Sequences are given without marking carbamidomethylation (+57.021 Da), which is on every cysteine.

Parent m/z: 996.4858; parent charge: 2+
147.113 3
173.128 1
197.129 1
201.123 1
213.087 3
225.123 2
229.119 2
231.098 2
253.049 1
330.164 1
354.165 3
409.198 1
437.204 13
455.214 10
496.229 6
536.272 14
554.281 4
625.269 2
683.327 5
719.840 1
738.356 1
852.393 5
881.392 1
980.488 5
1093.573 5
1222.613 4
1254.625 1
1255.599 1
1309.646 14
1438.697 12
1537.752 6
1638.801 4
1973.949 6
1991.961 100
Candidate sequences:
#1 (-17.03)-QLETVESELKNLESMMK, probability 99%
PTMs: cyclisation to pyroglutamate on the N-terminus
Elemental formula: C84H142N20O31S2
Calculated mass: 1990.9591 Da
Matched intensity: 96%
Backbone bonds with an ion: 14 of 16
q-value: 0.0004
Taxon: Nematostella vectensis
Neutral mass: 1990.957 Da
Order not shown by the fragments: Q1-L2
Peaks accounted for: 147.113: y1; 409.198: y3; 496.229: y4; 625.269: y5; 738.356: y6; 852.393: y7; 980.488: y8; 1093.573: y9; 1222.613: y10; 1309.646: y11; 1438.697: y12; 719.840: y12^2+; 1537.752: y13; 1638.801: y14; 225.123: b2; 354.165: b3; 455.214: b4; 554.281: b5; 683.327: b6; 1254.625: b11; 437.204: b4-H2O; 536.272: b5-H2O; 881.392: b8-H2O; 197.129: a2; 1991.961: precursor; 173.128: int. TV-CO; 201.123: int. TV; 213.087: int. ET-H2O; 229.119: int. VE; 231.098: int. ET; 330.164: int. ETV

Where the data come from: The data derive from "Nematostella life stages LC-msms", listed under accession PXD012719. Species sampled: Nematostella vectensis. Proteins were cut into peptides with trypsin. What were the spectra measured on? Q Exactive. Where isotope peaks gave a fragment's charge, it was converted to its singly charged m/z.